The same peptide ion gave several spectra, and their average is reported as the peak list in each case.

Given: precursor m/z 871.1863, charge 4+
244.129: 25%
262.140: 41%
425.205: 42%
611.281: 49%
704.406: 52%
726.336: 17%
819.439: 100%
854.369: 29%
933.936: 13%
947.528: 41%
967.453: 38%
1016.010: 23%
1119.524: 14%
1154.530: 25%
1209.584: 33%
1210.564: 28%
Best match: RLASYLDKVQALEEANNDLENKIQDWYDK, probability 90%
Calculated monoisotopic mass: 3480.7161 Da
Intensity explained: 87%
Bond coverage: 11 of 28
Taxon: Homo sapiens
Peak labels: y2-H2O at 244.129, y2 at 262.140, y3 at 425.205, y4 at 611.281, b6 at 704.406, b7 at 819.439, y6 at 854.369, b8 at 947.528, y7 at 967.453, b18++ at 1016.010, y19++ at 1154.530, y9 at 1209.584

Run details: Organism: Homo sapiens. Acquired with HCD fragmentation.